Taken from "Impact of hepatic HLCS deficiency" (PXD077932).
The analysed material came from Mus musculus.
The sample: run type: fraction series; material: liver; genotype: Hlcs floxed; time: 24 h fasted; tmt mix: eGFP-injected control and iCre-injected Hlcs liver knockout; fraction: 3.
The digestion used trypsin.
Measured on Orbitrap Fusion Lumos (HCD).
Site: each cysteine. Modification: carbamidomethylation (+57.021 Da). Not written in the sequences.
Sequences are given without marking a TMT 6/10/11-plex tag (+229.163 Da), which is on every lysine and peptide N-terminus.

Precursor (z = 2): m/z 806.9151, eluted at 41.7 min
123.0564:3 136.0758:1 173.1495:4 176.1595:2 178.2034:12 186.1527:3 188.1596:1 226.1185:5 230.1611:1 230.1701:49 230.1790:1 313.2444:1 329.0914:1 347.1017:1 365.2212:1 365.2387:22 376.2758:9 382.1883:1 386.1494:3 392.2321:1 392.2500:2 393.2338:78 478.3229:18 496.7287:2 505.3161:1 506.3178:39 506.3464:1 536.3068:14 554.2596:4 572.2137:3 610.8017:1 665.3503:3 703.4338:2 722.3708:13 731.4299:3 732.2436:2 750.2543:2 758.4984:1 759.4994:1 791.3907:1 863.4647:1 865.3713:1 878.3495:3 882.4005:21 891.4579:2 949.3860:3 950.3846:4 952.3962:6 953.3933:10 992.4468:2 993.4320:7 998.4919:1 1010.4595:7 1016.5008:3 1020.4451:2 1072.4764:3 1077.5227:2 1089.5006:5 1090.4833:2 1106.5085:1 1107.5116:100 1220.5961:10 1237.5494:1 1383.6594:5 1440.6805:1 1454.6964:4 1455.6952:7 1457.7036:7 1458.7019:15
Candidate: YIPQCGECK
Confidence: confident
Modified residues: only the fixed ones | Elemental formula: C64[13C]8H115N15[15N]2O20S2 | Monoisotopic mass: 1611.8155 Da | Precursor error: +0.1 ppm | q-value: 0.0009 | Protein match: Alcohol dehydrogenase class-3 (Adh5, P28474) | Protein positions: 93-101 | Specificity: one end was not made by the enzyme
Fragment assignments: Y immonium = 136.0758, PQ internal = 226.1185, cleaved tag = 230.1701, CGE-H2O internal = 329.0914, CGE internal = 347.1017, a1+ = 365.2387, y1+ = 376.2758, PQC internal = 386.1494, b1+ = 393.2338, a2+ = 478.3229, y6-H2O++ = 496.7287, b2+ = 506.3178, y2+ = 536.3068, y7++ = 554.2596, PQCGE internal = 572.2137, y8++ = 610.8017, y3+ = 665.3503, a4+ = 703.4338, y4+ = 722.3708, b4+ = 731.4299, PQCGEC internal = 732.2436, a5+ = 863.4647, y5-NH3+ = 865.3713, y5+ = 882.4005, b5+ = 891.4579, y6-H2O+ = 992.4468, y6-NH3+ = 993.4320, y6+ = 1010.4595, b7+ = 1077.5227, y7-H2O+ = 1089.5006, y7-NH3+ = 1090.4833, y7+ = 1107.5116, y8+ = 1220.5961, b8+ = 1237.5494